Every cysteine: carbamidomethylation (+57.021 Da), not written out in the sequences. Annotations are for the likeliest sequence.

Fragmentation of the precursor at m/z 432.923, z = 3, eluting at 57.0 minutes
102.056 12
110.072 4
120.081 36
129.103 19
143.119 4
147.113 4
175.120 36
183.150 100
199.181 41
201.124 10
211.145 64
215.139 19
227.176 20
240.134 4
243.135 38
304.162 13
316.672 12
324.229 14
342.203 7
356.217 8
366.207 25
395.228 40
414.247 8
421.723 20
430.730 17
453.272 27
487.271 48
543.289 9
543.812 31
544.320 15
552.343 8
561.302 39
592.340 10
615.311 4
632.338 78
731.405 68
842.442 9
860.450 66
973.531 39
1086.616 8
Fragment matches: [(175.12, "y(1)"), (304.16, "y(2)"), (561.30, "y(4)"), (632.34, "y(5)"), (316.67, "y(5) 2+"), (731.41, "y(6)"), (366.21, "y(6) 2+"), (860.45, "y(7)"), (430.73, "y(7) 2+"), (973.53, "y(8)"), (487.27, "y(8) 2+"), (1086.62, "y(9)"), (543.81, "y(9) 2+"), (592.34, "y(10) 2+"), (395.23, "y(10) 3+"), (211.15, "b(2)"), (324.23, "b(3)"), (414.25, "y(3)-H2O"), (543.29, "y(4)-H2O"), (615.31, "y(5)-NH3"), (842.44, "y(7)-H2O"), (421.72, "y(7)-H2O 2+"), (183.15, "a(2)"), (199.18, "int. LL-CO"), (215.14, "int. LE-CO"), (227.18, "int. LL"), (243.14, "int. LE"), (342.20, "int. LEV"), (356.22, "int. LLE"), (453.27, "int. PLLE"), (552.34, "int. PLLEV"), (102.06, "Imm-E")]
Call: LPLLEVAEKER
Conf.: firm
Modifications: none; Molecular formula: C58H101N15O18; Theoretical neutral mass: 1295.7449 Da; Share of listed intensity explained: 91%; Bonds covered: 9 of 10; Protein: Olfactomedin-like protein 3 (OLFML3, Q9NRN5); Position in protein: 63-73; Measured neutral mass: 1295.747 Da; Specificity: one end was not made by the enzyme; Residues the ladder does not order: E8-K9

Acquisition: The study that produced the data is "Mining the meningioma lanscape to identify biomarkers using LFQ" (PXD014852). The material is from Homo sapiens. Label-free global proteomics of surgically resected meningioma tissue and non-tumor controls (dura and arachnoid mater) from individual patients, analysed by WHO grade and radiological parameters to find prognostic markers. This deposit contains a single run from a meningioma tissue sample. Sample conditions: material: brain tumor tissue; clinical group: meningioma. Digestion of the proteins employed trypsin. Fragmentation: HCD; instrument: Q Exactive.